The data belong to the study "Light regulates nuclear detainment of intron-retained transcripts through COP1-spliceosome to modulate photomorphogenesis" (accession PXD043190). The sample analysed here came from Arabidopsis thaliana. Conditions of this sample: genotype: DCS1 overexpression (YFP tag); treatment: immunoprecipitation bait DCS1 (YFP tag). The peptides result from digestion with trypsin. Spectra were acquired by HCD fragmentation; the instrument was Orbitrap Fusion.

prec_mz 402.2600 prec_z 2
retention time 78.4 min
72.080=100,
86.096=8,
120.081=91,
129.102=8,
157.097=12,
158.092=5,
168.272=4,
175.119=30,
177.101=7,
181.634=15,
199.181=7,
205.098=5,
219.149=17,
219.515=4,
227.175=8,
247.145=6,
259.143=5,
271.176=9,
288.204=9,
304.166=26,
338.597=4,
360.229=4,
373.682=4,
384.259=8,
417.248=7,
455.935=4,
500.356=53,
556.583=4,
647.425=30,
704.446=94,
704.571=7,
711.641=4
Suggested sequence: VGFVLLR [very strong]
PTMs: none
Calculated mass: 802.5065 Da
Explained intensity: 91%
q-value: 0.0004
Precursor neutral mass: 802.505 Da
Order not fixed by the main ion series: V4-L5
Assigned peaks:
mz,ion
72.08,immonium V
704.45,y6
120.08,immonium F
500.36,y4
647.43,y5
175.12,y1
304.17,b3
219.15,int. FV-CO
157.10,b2
271.18,y2-NH3
288.20,y2
86.10,immonium L/I
227.18,int. LL
384.26,y3-NH3
129.10,a2
417.25,int. GFVL
177.10,int. GF-CO
199.18,int. LL-CO
247.15,int. FV
158.09,y1-NH3
205.10,int. GF
360.23,int. FVL